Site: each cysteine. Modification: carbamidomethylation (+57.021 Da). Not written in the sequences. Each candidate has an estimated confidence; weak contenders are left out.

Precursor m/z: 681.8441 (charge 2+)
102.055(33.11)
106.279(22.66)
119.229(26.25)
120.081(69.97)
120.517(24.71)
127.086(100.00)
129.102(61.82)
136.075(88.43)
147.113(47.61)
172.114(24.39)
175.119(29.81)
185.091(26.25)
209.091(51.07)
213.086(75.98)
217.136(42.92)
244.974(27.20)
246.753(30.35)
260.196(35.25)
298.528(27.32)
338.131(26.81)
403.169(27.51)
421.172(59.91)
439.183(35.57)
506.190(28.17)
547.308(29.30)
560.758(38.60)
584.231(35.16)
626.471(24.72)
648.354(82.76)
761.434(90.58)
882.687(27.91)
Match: (pyro)-QPETYLTATDLK, 0.99
Molecular formula: C61H95N13O22 | Precursor error: +1.6 ppm | Backbone bonds with an ion: 8 of 11 | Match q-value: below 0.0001 | Species: Mus musculus | Order not fixed by the main ion series: Q1-P2, A8-D10
Peak labels:
102.055 Imm-E
129.102 y1-H2O
136.075 Imm-Y
147.113 y1
209.091 b2
260.196 y2
338.131 b3
421.172 b4-H2O
439.183 b4
547.308 y5
584.231 b5-H2O
648.354 y6
761.434 y7

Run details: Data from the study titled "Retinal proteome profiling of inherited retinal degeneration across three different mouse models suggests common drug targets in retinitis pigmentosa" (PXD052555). The sample originates from Mus musculus. Frozen retinas ground in liquid nitrogen, lysed in SDC buffer, reduced with TCEP, alkylated with chloroacetamide, digested with Lys-C and trypsin, desalted on C18; label-free DDA LC-MS/MS on Q Exactive, MaxQuant/MaxLFQ quantification. Cleaved with trypsin. Instrument: Q Exactive; fragmentation: HCD.